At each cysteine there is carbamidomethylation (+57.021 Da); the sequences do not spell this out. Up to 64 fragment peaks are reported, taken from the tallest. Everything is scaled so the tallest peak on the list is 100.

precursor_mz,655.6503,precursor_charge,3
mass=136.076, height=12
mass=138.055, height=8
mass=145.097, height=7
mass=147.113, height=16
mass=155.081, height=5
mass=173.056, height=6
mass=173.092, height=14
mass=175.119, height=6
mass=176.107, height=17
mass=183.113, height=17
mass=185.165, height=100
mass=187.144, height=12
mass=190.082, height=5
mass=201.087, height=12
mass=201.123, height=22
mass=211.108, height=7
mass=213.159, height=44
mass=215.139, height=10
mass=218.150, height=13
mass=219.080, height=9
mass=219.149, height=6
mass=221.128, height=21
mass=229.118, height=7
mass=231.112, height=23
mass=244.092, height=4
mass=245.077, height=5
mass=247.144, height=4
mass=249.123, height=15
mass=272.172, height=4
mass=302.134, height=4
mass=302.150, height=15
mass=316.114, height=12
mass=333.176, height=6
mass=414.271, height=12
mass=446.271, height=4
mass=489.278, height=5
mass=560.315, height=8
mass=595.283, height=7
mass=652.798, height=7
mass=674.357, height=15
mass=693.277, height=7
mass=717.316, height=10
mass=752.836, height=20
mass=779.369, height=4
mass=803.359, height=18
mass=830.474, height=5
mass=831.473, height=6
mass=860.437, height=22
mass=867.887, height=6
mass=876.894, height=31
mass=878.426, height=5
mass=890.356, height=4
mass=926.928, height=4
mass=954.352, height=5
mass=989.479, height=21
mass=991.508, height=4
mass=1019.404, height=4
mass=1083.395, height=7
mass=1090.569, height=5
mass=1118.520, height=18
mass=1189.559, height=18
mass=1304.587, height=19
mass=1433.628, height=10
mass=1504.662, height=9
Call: IVFTAEDAEEWNARGEK
Probability: 0.99
Other possibilities: -
Molecular formula: C86H129N23O30
Calculated monoisotopic mass: 1963.9276 Da
Precursor error: +0.8 ppm
Matched intensity: 68%
Cleavages seen: 14 of 16
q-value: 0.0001
Protein: Pyruvate, phosphate dikinase (ppdK, A0AAQ2UFV3)
Protein positions: 410-426
Taxon: Roseburia intestinalis
Neutral mass: 1963.929 Da
Residues the ladder does not order: I1-V2, G15-E16
Fragment annotation: 147.113 [y_1] | 333.176 [y_3] | 489.278 [y_4] | 560.315 [y_5] | 674.357 [y_6] | 860.437 [y_7] | 989.479 [y_8] | 1118.520 [y_9] | 1189.559 [y_10] | 595.283 [y_10(2+)] | 1304.587 [y_11] | 652.798 [y_11(2+)] | 1433.628 [y_12] | 717.316 [y_12(2+)] | 1504.662 [y_13] | 752.836 [y_13(2+)] | 803.359 [y_14(2+)] | 876.894 [y_15(2+)] | 213.159 [b_2] | 867.887 [y_15-18(2+)] | 185.165 [a_2] | 145.097 [int TA-28] | 155.081 [int TA-18] | 173.092 [int TA] | 201.087 [int AE] | 219.149 [int VF-28] | 221.128 [int FT-28] | 231.112 [int FT-18] | 245.077 [int ED] | 247.144 [int VF] | 249.123 [int FT] | 302.134 [int TAE] | 316.114 [int AED]

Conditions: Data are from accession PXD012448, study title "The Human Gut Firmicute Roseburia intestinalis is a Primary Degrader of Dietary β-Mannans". Sampled organism(s): Roseburia intestinalis L1-82. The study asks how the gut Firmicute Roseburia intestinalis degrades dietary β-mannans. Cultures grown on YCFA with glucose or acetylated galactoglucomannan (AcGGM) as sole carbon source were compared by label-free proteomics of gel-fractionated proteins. The sample: strain: L1-82; genome: PRJNA30005; medium: YCFA with 0.5% glucose; time: mid-exponential phase. Proteolytic enzyme: trypsin. The instrument in this experiment was Q Exactive; ions were fragmented by HCD.